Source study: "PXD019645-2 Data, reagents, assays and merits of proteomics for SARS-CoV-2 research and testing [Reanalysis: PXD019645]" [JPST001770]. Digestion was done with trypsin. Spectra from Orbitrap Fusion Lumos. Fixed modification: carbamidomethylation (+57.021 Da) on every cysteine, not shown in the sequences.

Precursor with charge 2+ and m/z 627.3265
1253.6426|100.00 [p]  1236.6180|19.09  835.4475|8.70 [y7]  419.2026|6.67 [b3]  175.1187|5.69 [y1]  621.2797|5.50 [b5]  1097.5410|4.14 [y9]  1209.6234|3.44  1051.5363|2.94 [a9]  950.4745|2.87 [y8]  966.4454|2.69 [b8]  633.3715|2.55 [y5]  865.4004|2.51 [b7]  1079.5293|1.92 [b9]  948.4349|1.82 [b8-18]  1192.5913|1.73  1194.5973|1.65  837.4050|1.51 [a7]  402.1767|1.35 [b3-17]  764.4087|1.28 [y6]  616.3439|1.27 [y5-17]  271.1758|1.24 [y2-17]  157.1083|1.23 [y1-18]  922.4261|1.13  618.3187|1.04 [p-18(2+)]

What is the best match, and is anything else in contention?
RFDAMPFTLR
Match confidence: 99%
Runners-up: none close

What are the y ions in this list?
y1, y5, y6, y7, y8 and y9.

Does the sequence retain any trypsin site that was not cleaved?
The enzyme failed to cut after R1, giving a count of 1.